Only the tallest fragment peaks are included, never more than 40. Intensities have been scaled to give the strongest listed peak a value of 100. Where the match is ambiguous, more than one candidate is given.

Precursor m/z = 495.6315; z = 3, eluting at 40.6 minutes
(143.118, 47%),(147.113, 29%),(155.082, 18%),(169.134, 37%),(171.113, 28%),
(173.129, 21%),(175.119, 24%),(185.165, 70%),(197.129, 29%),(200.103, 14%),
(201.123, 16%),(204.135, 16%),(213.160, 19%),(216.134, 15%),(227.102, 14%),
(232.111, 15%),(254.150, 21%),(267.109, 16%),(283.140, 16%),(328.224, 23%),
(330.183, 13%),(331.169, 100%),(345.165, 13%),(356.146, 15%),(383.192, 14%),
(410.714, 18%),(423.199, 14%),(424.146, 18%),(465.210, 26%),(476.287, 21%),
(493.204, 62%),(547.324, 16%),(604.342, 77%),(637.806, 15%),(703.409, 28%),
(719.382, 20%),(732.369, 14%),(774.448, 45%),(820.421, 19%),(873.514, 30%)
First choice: VLQATVVAVGAGSKGK
Conf.: almost certain, 99%
Other contenders: none found
Mods: none | Molecular formula: C65H117N19O20 | Monoisotopic mass: 1483.8722 Da | Precursor mass error: +0.3 ppm | Explained intensity: 33% | Precursor neutral mass: 1483.873 Da
Ions assigned: y1 (147.113) | y2 (204.135) | y5 (476.287) | y6 (547.324) | y7 (604.342) | y8 (703.409) | y9 (774.448) | y10 (873.514) | b2 (213.160) | a2 (185.165)

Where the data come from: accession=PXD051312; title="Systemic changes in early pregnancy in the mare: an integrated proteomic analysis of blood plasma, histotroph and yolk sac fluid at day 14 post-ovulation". Derived from Equus caballus. Digestion protease: trypsin. Spectra were acquired by HCD fragmentation.